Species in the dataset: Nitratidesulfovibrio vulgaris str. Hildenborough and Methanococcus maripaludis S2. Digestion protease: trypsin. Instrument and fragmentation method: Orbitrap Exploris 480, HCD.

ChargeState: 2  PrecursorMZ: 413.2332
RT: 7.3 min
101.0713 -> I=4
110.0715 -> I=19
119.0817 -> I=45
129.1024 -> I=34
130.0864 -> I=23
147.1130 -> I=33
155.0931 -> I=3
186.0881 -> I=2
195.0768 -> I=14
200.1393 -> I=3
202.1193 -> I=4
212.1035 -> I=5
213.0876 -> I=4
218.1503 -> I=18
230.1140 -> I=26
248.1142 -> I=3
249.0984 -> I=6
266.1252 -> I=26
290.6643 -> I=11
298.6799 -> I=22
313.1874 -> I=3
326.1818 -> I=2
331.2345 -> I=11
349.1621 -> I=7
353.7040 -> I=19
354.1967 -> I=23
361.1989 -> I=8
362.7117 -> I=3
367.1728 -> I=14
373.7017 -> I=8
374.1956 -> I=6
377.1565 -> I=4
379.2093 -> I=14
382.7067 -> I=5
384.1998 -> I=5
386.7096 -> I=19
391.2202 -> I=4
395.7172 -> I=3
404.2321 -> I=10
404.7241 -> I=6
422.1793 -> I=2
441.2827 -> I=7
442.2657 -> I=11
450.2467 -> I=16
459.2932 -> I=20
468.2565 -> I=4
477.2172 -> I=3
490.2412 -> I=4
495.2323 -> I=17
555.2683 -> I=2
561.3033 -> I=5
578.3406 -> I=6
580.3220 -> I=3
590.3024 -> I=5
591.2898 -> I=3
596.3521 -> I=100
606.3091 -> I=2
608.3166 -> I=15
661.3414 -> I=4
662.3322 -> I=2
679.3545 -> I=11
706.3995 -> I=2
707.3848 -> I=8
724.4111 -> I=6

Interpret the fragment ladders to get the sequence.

Precursor record: m/z 413.2332 | charge 2+ | neutral mass 824.452 Da.

The y ladder begins at 19.018 (water plus a proton) and is read from the C-terminus:
y1 147.1130: +128.0952 = K
y2 218.1503: +71.0373 = A
y3 331.2345: +113.0842 = L/I
y4 459.2932: +128.0587 = Q
y5 596.3521: +137.0589 = H
y6 724.4111: +128.0590 = Q
From the end of the y ladder to the whole peptide (MH+): 101.05 = T

b ions read from the N-terminal end; the starting point is a proton (1.007):
b2 230.1140: +229.1067 = tentatively Q + T, order unknown
b3 367.1728: +137.0588 = H
b4 495.2323: +128.0595 = Q
b5 608.3166: +113.0843 = L/I
b6 679.3545: +71.0379 = A
Subtract the last b ion from the whole peptide (MH+, less water): 128.09 = K

Spectrum assigned to TQHQLAK (calc. 824.450 Da). Caveat: nothing in these steps tells L from I.

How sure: secure
Fragment matches: y1 = 147.1130; y2 = 218.1503; y3 = 331.2345; y4 = 459.2932; y5 = 596.3521; y5²⁺ = 298.6799; y6 = 724.4111; y6²⁺ = 362.7117; b2 = 230.1140; b3 = 367.1728; b4 = 495.2323; b5 = 608.3166; b6 = 679.3545; y1-H2O = 129.1024; y1-NH3 = 130.0864; y2-H2O = 200.1393; y4-H2O = 441.2827; y4-NH3 = 442.2657; y6-NH3 = 707.3848; y6-NH3²⁺ = 354.1967; b2-H2O = 212.1035; b2-NH3 = 213.0876; b3-H2O = 349.1621; b4-H2O = 477.2172; b5-H2O = 590.3024; b5-NH3 = 591.2898; b6-H2O = 661.3414; b6-NH3 = 662.3322; a2 = 202.1193; a5 = 580.3220; precursor-H2O²⁺ = 404.2321; precursor-NH3²⁺ = 404.7241; int QH = 266.1252; int QLA = 313.1874; int HQL = 379.2093; int HQLA = 450.2467; Q immonium = 101.0713; H immonium = 110.0715